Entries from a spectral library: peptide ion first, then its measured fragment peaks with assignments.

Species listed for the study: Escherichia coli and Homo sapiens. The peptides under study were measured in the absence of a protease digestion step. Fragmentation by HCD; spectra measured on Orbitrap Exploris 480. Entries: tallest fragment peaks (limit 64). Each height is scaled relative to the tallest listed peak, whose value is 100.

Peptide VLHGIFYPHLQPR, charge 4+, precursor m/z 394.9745
110.071; 60 = imm H
120.081; 67 = imm F
129.102; 20
132.102; 5
136.076; 100 = imm Y
141.102; 8
143.118; 11 = internal GI-CO
166.061; 34
171.113; 7 = internal GI
175.120; 6 = y1
175.613; 4 = b3(2+)
178.135; 6
182.082; 5
185.165; 4 = a2
195.088; 14 = internal HG
207.125; 8 = internal PH-CO
209.646; 4
223.156; 22 = internal LH-CO
234.123; 20
235.119; 27 = internal PH
246.668; 37
251.150; 55 = internal LH
255.145; 7 = y2-NH3
272.171; 18 = y2
280.178; 5
283.144; 22 = internal FY-CO
308.171; 13 = internal LHG
311.139; 4 = internal FY
318.182; 21 = internal GIF
320.205; 7
325.690; 70 = y5(2+)
330.681; 8
336.167; 6
350.219; 8 = b3
374.217; 94 = y6(2+)
393.260; 11
400.230; 25 = y3
407.242; 15 = b4
421.255; 6 = internal LHGI
426.713; 4
444.283; 5
455.242; 7 = internal HGIF
455.579; 60 = y11(3+)
455.748; 19 = y7(2+)
476.263; 4 = internal PHLQ
481.594; 20
483.257; 5
492.333; 6 = a5
493.269; 17 = y12(3+)
513.315; 74 = y4
520.326; 17 = b5
529.282; 13 = y8(2+)
568.319; 6
614.335; 26 = y10(2+)
618.307; 10
624.371; 11
650.374; 39 = y5
667.397; 13 = b6
682.865; 4 = y11(2+)
715.357; 5
731.388; 10
747.426; 99 = y6
910.495; 12 = y7
1057.548; 9
Confidence in the match: 0.99

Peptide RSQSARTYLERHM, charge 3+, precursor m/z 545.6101
110.071; 51 = imm H
112.087; 6 = imm R-NH3
115.087; 7
120.081; 16
129.102; 60
136.076; 18 = imm Y
148.061; 5
150.058; 5 = y1
156.077; 6
157.110; 4
167.020; 7
175.120; 4
217.083; 5
242.998; 5
287.117; 19 = y2
343.689; 10 = b6(2+)
443.215; 6 = y3
450.241; 18
456.245; 19
480.919; 7
481.260; 7
486.597; 13
490.252; 10
490.612; 15
495.928; 35
496.261; 37
501.931; 50
517.268; 5
525.931; 7
528.265; 4
530.267; 8 = b5
530.934; 12
532.286; 5 = b9(2+)
533.961; 8
534.265; 14
536.301; 5
537.291; 6
539.632; 21
539.936; 100 = precursor-NH3(3+)
572.256; 6 = y4
596.808; 15 = b10(2+)
605.324; 6
645.341; 7
652.352; 7
653.848; 24
666.347; 19 = b11-NH3(2+)
669.344; 5 = b6-NH3
674.858; 30 = b11(2+)
680.385; 5
685.346; 10 = y5
687.335; 6 = y11-H2O(2+)
734.880; 6 = b12-NH3(2+)
735.380; 6 = b12-NH3(2+) isotope
739.865; 17 = y12(2+)
743.878; 6
744.416; 8
752.399; 6
770.394; 7 = b7-NH3
771.388; 4
781.342; 5
788.389; 20
848.409; 10 = y6
949.453; 13 = y7
950.468; 6
Confidence in the match: 0.99

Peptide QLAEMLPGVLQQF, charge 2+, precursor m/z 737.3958
110.071; 37
120.081; 89 = imm F
129.066; 14
129.102; 100
134.993; 26
135.047; 13
136.076; 49
155.082; 19 = internal PG
159.092; 27
166.086; 38 = y1
167.020; 41
173.129; 16
183.149; 15
185.093; 9
185.129; 9 = internal LA
197.128; 18
201.087; 22 = internal AE
201.123; 16
212.104; 10
214.155; 20 = a2
225.123; 9 = b2-NH3
226.155; 15
231.115; 13
239.114; 14
240.099; 34
242.150; 56 = b2
254.150; 25 = internal PGV
257.124; 16 = internal QQ
276.134; 65 = y2-H2O
277.116; 52 = y2-NH3
294.145; 38 = y2
295.143; 11
296.160; 10 = b3-NH3
313.189; 13 = b3
314.171; 10 = internal LAE
332.127; 15 = internal AEM
339.242; 10
367.235; 20 = internal LPGV
370.210; 13 = internal LQQ
388.152; 12
404.193; 27 = y3-H2O
405.180; 18 = y3-NH3
422.203; 10 = y3
424.221; 9 = b4-H2O
425.204; 32 = b4-NH3
442.231; 16 = b4
445.212; 14 = internal LAEM
495.295; 33 = internal PGVLQ
556.239; 16 = b5-NH3
573.270; 24 = b5
623.352; 25 = internal PGVLQQ
658.363; 11 = a6
668.343; 15 = b6-H2O
669.336; 13 = b6-NH3
686.356; 41 = b6
695.375; 9
771.405; 14 = y7-NH3
788.431; 61 = y7
826.414; 13
840.432; 20 = b8
901.517; 10 = y8
921.501; 12
922.488; 12
939.501; 34 = b9
Confidence in the match: 0.99

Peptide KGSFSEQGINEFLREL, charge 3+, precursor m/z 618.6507
110.071; 16
120.081; 78 = imm F
129.102; 54
130.065; 20
132.102; 12 = y1
134.993; 8
136.076; 37
143.118; 13 = internal GI-CO
159.092; 56
166.086; 41
167.020; 8
169.134; 13
171.113; 16 = internal GI
173.129; 8
175.072; 8
177.102; 14
186.124; 13 = b2
197.129; 9
199.107; 7
199.181; 9
201.124; 9
216.097; 8 = internal NE-CO
223.108; 24
229.119; 8
233.041; 11
237.123; 8
243.133; 8 = y2-H2O
244.093; 9 = internal NE
392.131; 12
417.248; 21 = y3
500.245; 15
518.256; 22
530.331; 40 = y4
538.966; 8
613.332; 8
631.342; 25
636.294; 18 = b6
653.324; 13
677.400; 56 = y5
764.357; 11 = b7
765.372; 7
769.454; 8
778.461; 19
803.366; 12 = b8-H2O
804.353; 13 = b8-NH3
806.441; 34 = y6
821.379; 76 = b8
835.000; 52
891.543; 36
903.449; 15
906.479; 7
920.484; 100 = y7
931.451; 13
934.463; 23 = b9
984.581; 16
988.555; 13
1033.572; 8 = y8
1041.609; 14
1042.099; 20
1090.592; 10 = y9
1098.654; 8
1230.700; 11
1243.667; 8
1271.759; 7
Confidence in the match: 0.99

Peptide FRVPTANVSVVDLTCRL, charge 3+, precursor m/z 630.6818
110.071; 36
120.081; 89 = imm F
129.102; 95
130.066; 7
132.102; 16 = y1
134.994; 16
136.076; 55
141.102; 7
143.118; 9
153.004; 7
157.133; 9
159.092; 19
159.113; 18 = internal VS-CO
166.086; 10
167.020; 22
169.097; 11 = internal VS-H2O
169.134; 9 = internal VP-CO
171.113; 9
171.149; 7
173.129; 10
183.149; 17
185.129; 7
186.088; 8 = internal AN
187.108; 16 = internal VS
187.144; 10 = internal LT-CO
195.052; 15
197.129; 9 = internal VP
201.124; 18
211.144; 9
215.140; 10 = internal LT
227.102; 7
391.213; 9 = y3
393.717; 13 = b7(2+)
443.253; 9 = b8(2+)
469.246; 11
477.763; 16 = b9-H2O(2+)
486.768; 9 = b9(2+)
492.261; 29 = y4
581.311; 16
601.351; 10 = b5
605.345; 45 = y5
616.848; 33
672.386; 22 = b6
699.370; 7
706.352; 9
720.372; 82 = y6
739.368; 7
748.420; 7
758.436; 7 = a7
772.427; 9
786.427; 83 = b7
819.440; 100 = y7
822.460; 7
853.133; 7
853.455; 10
855.453; 9
857.502; 18 = a8
885.495; 17 = b8
918.511; 30 = y8
954.517; 44 = b9-H2O
972.525; 27 = b9
1005.542; 47 = y9
1043.604; 14 = a10
1071.594; 20 = b10
Confidence in the match: 0.99